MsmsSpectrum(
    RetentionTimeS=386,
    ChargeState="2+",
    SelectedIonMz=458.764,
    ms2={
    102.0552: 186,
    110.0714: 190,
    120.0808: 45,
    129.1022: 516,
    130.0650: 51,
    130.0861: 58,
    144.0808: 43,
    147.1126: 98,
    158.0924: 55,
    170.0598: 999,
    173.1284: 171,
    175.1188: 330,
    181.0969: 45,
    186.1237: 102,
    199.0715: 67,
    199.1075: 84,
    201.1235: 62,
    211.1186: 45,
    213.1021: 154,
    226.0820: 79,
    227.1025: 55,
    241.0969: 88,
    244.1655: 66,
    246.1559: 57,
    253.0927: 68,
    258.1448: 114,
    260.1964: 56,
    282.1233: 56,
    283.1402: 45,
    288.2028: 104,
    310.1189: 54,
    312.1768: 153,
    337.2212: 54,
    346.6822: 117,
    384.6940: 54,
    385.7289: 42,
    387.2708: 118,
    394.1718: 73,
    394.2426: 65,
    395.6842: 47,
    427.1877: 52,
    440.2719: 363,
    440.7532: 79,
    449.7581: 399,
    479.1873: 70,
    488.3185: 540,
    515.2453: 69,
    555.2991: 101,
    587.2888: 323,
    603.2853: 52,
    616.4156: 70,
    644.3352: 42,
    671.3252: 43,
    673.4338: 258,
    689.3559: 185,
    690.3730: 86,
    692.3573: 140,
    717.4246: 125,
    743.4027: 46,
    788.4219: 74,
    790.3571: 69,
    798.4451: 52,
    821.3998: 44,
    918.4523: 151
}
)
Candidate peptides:
1. ENGKTVIR, probability 0.99
PTMs: none | Chemical formula: C38H69N13O13 | Matched intensity: 28% | Protein: Proteasome subunit alpha type-4 (PSMA4, P25789) | Species: Homo sapiens | Precursor neutral mass: 915.513 Da | Order not fixed by the main ion series: none
Peak assignments:
y1: 175.12
y2: 288.20
y3: 387.27
y4: 488.32
y5: 616.42
y6: 673.43
y6(2+): 337.22
y7(2+): 394.24
y1-17: 158.09
y7-17(2+): 385.73
b2-18: 226.08
a1: 102.06
precursor-18(2+): 449.76

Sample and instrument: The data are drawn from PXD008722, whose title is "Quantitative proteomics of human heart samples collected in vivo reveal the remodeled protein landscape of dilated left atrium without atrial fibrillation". Sample species: Homo sapiens. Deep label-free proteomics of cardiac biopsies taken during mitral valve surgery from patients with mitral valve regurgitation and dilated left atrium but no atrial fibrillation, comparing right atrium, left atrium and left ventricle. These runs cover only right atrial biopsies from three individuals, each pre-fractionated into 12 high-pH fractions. Sample conditions: material: right atrium biopsy; clinical group: mitral valve regurgitation; fraction: 9. The digestion used trypsin. Instrument: Q Exactive (fragmentation by HCD).